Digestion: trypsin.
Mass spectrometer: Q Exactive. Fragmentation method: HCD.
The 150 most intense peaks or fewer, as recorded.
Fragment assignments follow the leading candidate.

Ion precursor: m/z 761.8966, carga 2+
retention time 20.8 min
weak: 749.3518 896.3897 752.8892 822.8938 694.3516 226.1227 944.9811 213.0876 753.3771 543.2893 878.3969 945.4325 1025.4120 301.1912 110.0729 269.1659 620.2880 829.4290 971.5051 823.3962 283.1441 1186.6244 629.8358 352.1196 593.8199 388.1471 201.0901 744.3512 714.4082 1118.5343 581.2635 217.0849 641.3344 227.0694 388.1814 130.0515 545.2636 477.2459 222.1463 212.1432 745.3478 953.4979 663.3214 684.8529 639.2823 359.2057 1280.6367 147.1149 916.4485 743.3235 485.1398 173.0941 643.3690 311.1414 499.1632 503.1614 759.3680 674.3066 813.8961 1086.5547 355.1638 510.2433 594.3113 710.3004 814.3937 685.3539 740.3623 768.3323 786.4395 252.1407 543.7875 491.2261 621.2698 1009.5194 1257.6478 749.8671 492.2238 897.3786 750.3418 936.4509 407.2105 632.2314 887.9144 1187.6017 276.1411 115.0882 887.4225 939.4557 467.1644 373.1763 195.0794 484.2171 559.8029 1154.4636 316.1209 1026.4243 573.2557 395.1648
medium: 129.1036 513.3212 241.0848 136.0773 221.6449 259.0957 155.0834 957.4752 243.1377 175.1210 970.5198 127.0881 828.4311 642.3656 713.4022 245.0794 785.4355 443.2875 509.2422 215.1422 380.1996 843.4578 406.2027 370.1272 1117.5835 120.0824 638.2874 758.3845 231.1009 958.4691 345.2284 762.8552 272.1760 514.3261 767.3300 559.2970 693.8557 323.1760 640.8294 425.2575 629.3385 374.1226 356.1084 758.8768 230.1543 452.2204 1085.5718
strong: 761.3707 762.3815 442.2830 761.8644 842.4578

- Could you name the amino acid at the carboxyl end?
  Arginine (R).

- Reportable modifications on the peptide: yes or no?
  No modification to report.

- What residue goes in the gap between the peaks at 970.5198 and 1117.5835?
  The difference is 147.0637, which corresponds to phenylalanine (F), residue mass 147.0684.

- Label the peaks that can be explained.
  120.08 [imm(F)], 136.08 [imm(Y)], 175.12 [y1], 215.14 [a2], 243.14 [b2], 272.18 [y2], 283.14 [int QGP], 406.20 [b3], 477.25 [y9-NH3++], 559.30 [y10++], 559.80 [y10++ iso1], 640.83 [y11++], 641.33 [y11++ iso1], 663.32 [b5-H2O], 752.89 [parent-H2O++], 753.38 [parent-NH3++], 785.44 [y7], 786.44 [y7 iso1], 842.46 [y8], 843.46 [y8 iso1], 953.50 [y9-NH3], 970.52 [y9], 1117.58 [y10]

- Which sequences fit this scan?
  ELYFQGPSSNKPR - 99%

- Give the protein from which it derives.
  DNA replication licensing factor MCM7 (MCM7, P33993), residues 135 to 147.